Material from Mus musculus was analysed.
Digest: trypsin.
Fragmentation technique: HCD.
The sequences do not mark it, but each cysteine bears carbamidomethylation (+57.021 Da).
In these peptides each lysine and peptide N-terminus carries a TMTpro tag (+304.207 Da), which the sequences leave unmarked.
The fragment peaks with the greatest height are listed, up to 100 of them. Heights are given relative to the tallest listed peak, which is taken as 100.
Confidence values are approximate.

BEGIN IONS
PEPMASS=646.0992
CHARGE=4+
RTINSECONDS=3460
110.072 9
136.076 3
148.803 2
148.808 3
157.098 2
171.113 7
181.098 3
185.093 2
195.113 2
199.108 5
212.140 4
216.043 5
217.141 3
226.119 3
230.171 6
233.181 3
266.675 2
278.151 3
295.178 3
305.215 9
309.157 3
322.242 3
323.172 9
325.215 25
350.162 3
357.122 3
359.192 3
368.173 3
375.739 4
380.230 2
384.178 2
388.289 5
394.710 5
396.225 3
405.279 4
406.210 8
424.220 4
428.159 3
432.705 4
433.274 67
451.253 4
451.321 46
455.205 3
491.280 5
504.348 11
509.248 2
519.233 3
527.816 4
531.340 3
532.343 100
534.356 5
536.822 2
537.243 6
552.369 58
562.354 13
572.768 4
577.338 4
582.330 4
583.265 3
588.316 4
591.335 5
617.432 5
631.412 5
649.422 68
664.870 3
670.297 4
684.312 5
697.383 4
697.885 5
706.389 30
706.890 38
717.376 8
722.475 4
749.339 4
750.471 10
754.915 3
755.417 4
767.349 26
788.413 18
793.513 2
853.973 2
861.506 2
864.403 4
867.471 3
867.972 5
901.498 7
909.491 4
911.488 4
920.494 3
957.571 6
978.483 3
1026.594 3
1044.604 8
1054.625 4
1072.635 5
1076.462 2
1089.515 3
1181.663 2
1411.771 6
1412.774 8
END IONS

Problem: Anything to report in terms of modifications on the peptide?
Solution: Yes, namely phosphorylation on T11.

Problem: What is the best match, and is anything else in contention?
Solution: QVLPSGASHFT[+79.9663]PPQTPTK
Match probability: 0.99

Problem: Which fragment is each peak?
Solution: imm. H = 110.07 | int. PS-CO = 157.10 | int. TP-CO = 171.11 | int. TP-H2O = 181.10 | int. PS = 185.09 | int. PP = 195.11 | int. TP = 199.11 | int. PQ = 226.12 | whole tag = 305.22 | int. PPQ = 323.17 | y3++ = 325.22 | y4++ = 375.74 | a1 = 405.28 | int. PPQT = 424.22 | b1 = 433.27 | y1 = 451.32 | a2 = 504.35 | y7-H2O++ = 527.82 | b2 = 532.34 | y2-H2O = 534.36 | y7++ = 536.82 | int. PSGASH = 537.24 | y2 = 552.37 | b9-H2O++ = 582.33 | b9++ = 591.34 | a3 = 617.43 | y3-H2O = 631.41 | y3 = 649.42 | b10++ = 664.87 | b11-H3PO4++ = 706.39 | b11-H3PO4++ M+1 = 706.89 | y4 = 750.47 | b12-H3PO4++ = 754.92 | b12-H3PO4++ M+1 = 755.42 | y5-NH3 = 861.51 | b14-H3PO4++ = 867.47 | b14-H3PO4++ M+1 = 867.97 | b7 = 957.57 | b8-H2O = 1026.59 | b8 = 1044.60 | y7-H2O = 1054.63 | y7 = 1072.64 | b9 = 1181.66 | b11-H3PO4 = 1411.77 | b11-H3PO4 M+1 = 1412.77

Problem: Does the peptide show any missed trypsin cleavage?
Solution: The peptide contains none.